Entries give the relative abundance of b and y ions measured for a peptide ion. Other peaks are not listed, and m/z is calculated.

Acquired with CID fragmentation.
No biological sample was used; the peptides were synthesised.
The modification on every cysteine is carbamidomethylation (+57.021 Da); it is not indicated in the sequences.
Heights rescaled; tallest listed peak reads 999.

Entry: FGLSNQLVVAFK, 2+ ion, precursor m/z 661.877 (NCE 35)
| 205.097 | 50 | <b2>;
| 294.181 | 194 | <y2>;
| 318.181 | 93 | <b3>;
| 365.218 | 564 | <y3>;
| 405.213 | 66 | <b4>;
| 459.774 | 24 | <y8^2+>;
| 464.287 | 738 | <y4>;
| 503.290 | 32 | <y9^2+>;
| 519.256 | 57 | <b5>;
| 559.832 | 378 | <y10^2+>;
| 563.355 | 336 | <y5>;
| 588.343 | 73 | <y11^2+>;
| 647.315 | 76 | <b6>;
| 676.439 | 336 | <y6>;
| 760.399 | 78 | <b7>;
| 804.498 | 251 | <y7>;
| 859.467 | 245 | <b8>;
| 918.541 | 485 | <y8>;
| 958.536 | 339 | <b9>;
| 1005.573 | 999 | <y9>;
| 1029.573 | 180 | <b10>;
| 1118.657 | 71 | <y10>;
| 1175.678 | 72 | <y11>;
| 1176.641 | 182 | <b11>

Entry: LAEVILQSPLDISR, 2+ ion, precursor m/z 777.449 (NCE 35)
| 262.151 | 47 | <y2>;
| 314.171 | 62 | <b3>;
| 375.235 | 47 | <y3>;
| 413.239 | 174 | <b4>;
| 458.248 | 1 | <y8^2+>;
| 490.262 | 57 | <y4>;
| 526.324 | 322 | <b5>;
| 571.332 | 4 | <y10^2+>;
| 603.346 | 15 | <y5>;
| 639.408 | 364 | <b6>;
| 700.399 | 544 | <y6>;
| 720.906 | 4 | <y13^2+>;
| 767.466 | 5 | <b7>;
| 787.431 | 999 | <y7>;
| 854.498 | 202 | <b8>;
| 915.489 | 534 | <y8>;
| 951.551 | 4 | <b9>;
| 1028.573 | 595 | <y9>;
| 1064.635 | 32 | <b10>;
| 1141.658 | 248 | <y10>;
| 1179.662 | 41 | <b11>;
| 1240.726 | 45 | <y11>;
| 1292.746 | 101 | <b12>;
| 1369.769 | 5 | <y12>;
| 1379.778 | 20 | <b13>;
| 1440.806 | 1 | <y13>

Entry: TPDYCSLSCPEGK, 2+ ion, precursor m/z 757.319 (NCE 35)
| 314.135 | 142 | <b3>;
| 333.177 | 20 | <y3>;
| 339.150 | 7 | <y6^2+>;
| 430.230 | 614 | <y4>;
| 439.208 | 43 | <y8^2+>;
| 477.198 | 198 | <b4>;
| 519.223 | 69 | <y9^2+>;
| 590.260 | 400 | <y5>;
| 600.755 | 37 | <y10^2+>;
| 637.229 | 168 | <b5>;
| 658.268 | 51 | <y11^2+>;
| 677.292 | 827 | <y6>;
| 706.795 | 876 | <y12^2+>;
| 724.261 | 58 | <b6>;
| 790.376 | 300 | <y7>;
| 837.345 | 116 | <b7>;
| 877.408 | 803 | <y8>;
| 924.377 | 83 | <b8>;
| 1037.439 | 999 | <y9>;
| 1084.407 | 204 | <b9>;
| 1181.460 | 15 | <b10>;
| 1200.502 | 433 | <y10>;
| 1310.503 | 167 | <b11>;
| 1315.529 | 330 | <y11>;
| 1367.524 | 39 | <b12>;
| 1412.582 | 12 | <y12>

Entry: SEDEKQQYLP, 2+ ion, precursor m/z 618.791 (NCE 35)
| 217.082 | 11 | <b2>;
| 229.155 | 50 | <y2>;
| 332.109 | 6 | <b3>;
| 423.185 | 5 | <b7^2+>;
| 453.240 | 47 | <y7^2+>;
| 461.151 | 55 | <b4>;
| 504.717 | 158 | <b8^2+>;
| 510.753 | 38 | <y8^2+>;
| 520.277 | 11 | <y4>;
| 561.259 | 999 | <b9^2+>;
| 575.275 | 137 | <y9^2+>;
| 589.246 | 51 | <b5>;
| 648.335 | 7 | <y5>;
| 717.305 | 6 | <b6>;
| 845.364 | 41 | <b7>;
| 1008.427 | 87 | <b8>;
| 1020.500 | 16 | <y8>;
| 1121.511 | 463 | <b9>

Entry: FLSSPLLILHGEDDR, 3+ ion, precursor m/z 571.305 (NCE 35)
| 175.119 | 9 | <y1>;
| 261.160 | 152 | <b2>;
| 267.611 | 1 | <y4^2+>;
| 290.146 | 39 | <y2>;
| 348.192 | 18 | <b3>;
| 364.652 | 5 | <y6^2+>;
| 421.194 | 7 | <y7^2+>;
| 435.224 | 14 | <b4>;
| 477.736 | 17 | <y8^2+>;
| 534.215 | 8 | <y4>;
| 534.278 | 8 | <y9^2+>;
| 589.850 | 2 | <b11^2+>;
| 591.237 | 28 | <y5>;
| 639.346 | 100 | <y11^2+>;
| 654.372 | 1 | <b12^2+>;
| 682.862 | 78 | <y12^2+>;
| 711.885 | 25 | <b13^2+>;
| 726.378 | 999 | <y13^2+>;
| 728.296 | 19 | <y6>;
| 758.445 | 4 | <b7>;
| 782.920 | 46 | <y14^2+>;
| 841.380 | 2 | <y7>;
| 871.529 | 4 | <b8>;
| 954.464 | 4 | <y8>;
| 984.613 | 2 | <b9>;
| 1277.685 | 1 | <y11>;
| 1364.717 | 1 | <y12>

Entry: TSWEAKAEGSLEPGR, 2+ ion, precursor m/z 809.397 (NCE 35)
| 232.140 | 6 | <y2>;
| 329.193 | 480 | <y3>;
| 358.190 | 11 | <y7^2+>;
| 375.166 | 26 | <b3>;
| 452.214 | 7 | <b8^2+>;
| 458.230 | 113 | <y9^2+>;
| 458.236 | 113 | <y4>;
| 480.725 | 6 | <b9^2+>;
| 504.209 | 94 | <b4>;
| 522.278 | 66 | <y10^2+>;
| 524.241 | 3 | <b10^2+>;
| 557.796 | 180 | <y11^2+>;
| 571.320 | 63 | <y5>;
| 575.246 | 95 | <b5>;
| 622.318 | 44 | <y12^2+>;
| 645.304 | 14 | <b12^2+>;
| 658.352 | 96 | <y6>;
| 693.830 | 4 | <b13^2+>;
| 703.341 | 80 | <b6>;
| 715.357 | 932 | <y13^2+>;
| 715.373 | 932 | <y7>;
| 722.341 | 24 | <b14^2+>;
| 758.873 | 63 | <y14^2+>;
| 774.378 | 214 | <b7>;
| 844.416 | 440 | <y8>;
| 903.421 | 229 | <b8>;
| 915.453 | 999 | <y9>;
| 960.442 | 28 | <b9>;
| 1043.548 | 394 | <y10>;
| 1047.474 | 18 | <b10>;
| 1114.585 | 395 | <y11>;
| 1160.558 | 76 | <b11>;
| 1243.628 | 96 | <y12>;
| 1289.601 | 379 | <b12>;
| 1386.654 | 17 | <b13>;
| 1429.707 | 13 | <y13>;
| 1443.675 | 12 | <b14>;
| 1516.739 | 2 | <y14>